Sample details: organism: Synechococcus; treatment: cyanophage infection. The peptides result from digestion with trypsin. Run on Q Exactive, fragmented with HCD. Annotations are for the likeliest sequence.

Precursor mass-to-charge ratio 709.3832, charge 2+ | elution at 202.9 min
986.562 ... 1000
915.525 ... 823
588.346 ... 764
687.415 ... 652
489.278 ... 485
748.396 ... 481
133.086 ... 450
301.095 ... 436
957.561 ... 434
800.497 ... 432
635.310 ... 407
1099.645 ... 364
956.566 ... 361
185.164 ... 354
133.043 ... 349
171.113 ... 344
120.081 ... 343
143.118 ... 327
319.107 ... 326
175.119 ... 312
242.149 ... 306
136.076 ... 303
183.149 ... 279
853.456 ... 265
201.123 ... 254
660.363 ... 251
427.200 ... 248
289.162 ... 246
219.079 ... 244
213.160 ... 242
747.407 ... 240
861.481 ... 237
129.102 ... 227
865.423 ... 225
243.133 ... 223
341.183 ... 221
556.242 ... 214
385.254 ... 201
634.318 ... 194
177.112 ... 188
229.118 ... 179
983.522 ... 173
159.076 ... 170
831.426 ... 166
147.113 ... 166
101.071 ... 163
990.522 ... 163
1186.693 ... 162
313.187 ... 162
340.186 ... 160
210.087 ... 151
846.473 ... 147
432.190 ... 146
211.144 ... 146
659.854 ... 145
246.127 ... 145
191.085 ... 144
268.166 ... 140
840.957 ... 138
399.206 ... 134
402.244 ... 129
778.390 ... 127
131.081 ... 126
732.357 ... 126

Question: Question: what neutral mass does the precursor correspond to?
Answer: Evaluating 2 × (m/z − 1.00728) gives 1416.752 Da.

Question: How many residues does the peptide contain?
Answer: 14 amino acid residues.

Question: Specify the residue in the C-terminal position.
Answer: Arginine, R.

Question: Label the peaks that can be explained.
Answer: 175.119 [y1 +R]; 289.162 [y3 +GG]; 402.244 [y4 +L]; 489.278 [y5 +S]; 588.346 [y6 +V]; 687.415 [y7 +V]; 800.497 [y8 +L]; 915.525 [y9 +D]; 986.562 [y10 +A]; 1099.645 [y11 +L]; 159.076 [b2 +AS]; 319.107 [b3 +C[+57.0215]]; 432.190 [b4 +L]; 301.095 [b3-H2O]; 131.081 [a2]; 133.043 [Imm-C(cam)]

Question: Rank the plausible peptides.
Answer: ASC[+57.0215]LADLVVSLGGR, 90%